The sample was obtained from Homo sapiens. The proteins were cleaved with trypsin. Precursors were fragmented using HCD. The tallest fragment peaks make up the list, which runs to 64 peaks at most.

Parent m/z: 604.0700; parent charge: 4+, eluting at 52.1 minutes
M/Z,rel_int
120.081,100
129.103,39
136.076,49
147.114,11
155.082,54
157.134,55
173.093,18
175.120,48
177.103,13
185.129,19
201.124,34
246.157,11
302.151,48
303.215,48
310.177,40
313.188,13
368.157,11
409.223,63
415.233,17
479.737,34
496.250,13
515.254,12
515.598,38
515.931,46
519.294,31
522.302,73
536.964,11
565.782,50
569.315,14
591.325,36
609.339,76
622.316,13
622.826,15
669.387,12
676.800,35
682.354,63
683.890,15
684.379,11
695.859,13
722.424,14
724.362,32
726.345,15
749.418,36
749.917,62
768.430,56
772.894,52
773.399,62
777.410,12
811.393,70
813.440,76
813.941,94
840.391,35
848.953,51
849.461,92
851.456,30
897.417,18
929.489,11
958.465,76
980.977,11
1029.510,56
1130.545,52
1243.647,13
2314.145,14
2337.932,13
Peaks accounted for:
imm(F)	120.081
b_6-H2O	609.339
y_7	958.465
y_6	811.393
y_5	682.354
y_13(2+) M+1	773.399
y_8	1029.510
internal PG	155.082
y_9	1130.545
y_13(2+)	772.894
y_9(2+)	565.782
imm(Y)	136.076
internal PGF	302.151
y_2	303.215
y_1	175.120
y_13(3+) M+1	515.931
y_13(3+)	515.598
y_7(2+)	479.737
y_12(2+)	724.362
y_4	519.294
b_8-H2O	851.456
a_2	173.093
y_3-NH3	415.233
b_7-H2O	722.424
b_5-H2O	496.250
y_10	1243.647
y_10(2+)	622.316
y_11(2+)	695.859
y_8(2+)	515.254
b_4-H2O	368.157
Proposed sequence: EAANKLIEPGFLTAFEYSEKR
Confidence: 99%
Modifications: none | Calculated mass: 2412.2325 Da | Precursor mass error: +7.6 ppm | Intensity explained: 53% | From protein: Meiotic recombination protein DMC1/LIM15 homolog (DMC1, Q14565) | Order not fixed by the main ion series: E1-E8, S18-E19